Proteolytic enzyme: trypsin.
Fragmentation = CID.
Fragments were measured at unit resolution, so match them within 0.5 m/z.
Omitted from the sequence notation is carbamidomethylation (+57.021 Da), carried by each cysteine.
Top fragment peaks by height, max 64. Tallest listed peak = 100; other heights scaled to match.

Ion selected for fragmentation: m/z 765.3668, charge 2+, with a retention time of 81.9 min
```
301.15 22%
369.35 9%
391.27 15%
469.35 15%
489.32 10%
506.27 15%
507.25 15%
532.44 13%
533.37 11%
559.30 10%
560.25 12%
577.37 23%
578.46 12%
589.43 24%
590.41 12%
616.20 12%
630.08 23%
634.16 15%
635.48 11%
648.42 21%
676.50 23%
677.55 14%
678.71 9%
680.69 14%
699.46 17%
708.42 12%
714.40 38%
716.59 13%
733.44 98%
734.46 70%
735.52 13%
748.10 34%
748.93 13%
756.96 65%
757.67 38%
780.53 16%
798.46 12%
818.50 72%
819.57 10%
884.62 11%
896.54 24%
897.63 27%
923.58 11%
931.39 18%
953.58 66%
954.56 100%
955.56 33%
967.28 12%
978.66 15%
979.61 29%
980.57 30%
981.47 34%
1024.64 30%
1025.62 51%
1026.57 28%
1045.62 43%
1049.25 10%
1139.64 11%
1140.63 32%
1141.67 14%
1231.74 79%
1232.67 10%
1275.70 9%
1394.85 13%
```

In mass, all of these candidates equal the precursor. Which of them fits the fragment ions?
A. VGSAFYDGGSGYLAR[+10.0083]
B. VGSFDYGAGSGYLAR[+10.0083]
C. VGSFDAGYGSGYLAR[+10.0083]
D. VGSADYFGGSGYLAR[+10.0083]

C, that is, VGSFDAGYGSGYLAR[+10.0083].

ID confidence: 99%
Peak labels:
ion	m/z
y3	369.35
b4	391.27
b5	506.27
y4	532.44
b6-H2O	559.30
b6	577.37
y5	589.43
y5 13C	590.41
y6	676.50
y7	733.44
y8	896.54
b10-H2O	923.58
y9	953.58
b11-H2O	980.57
y10	1024.64
y11	1139.64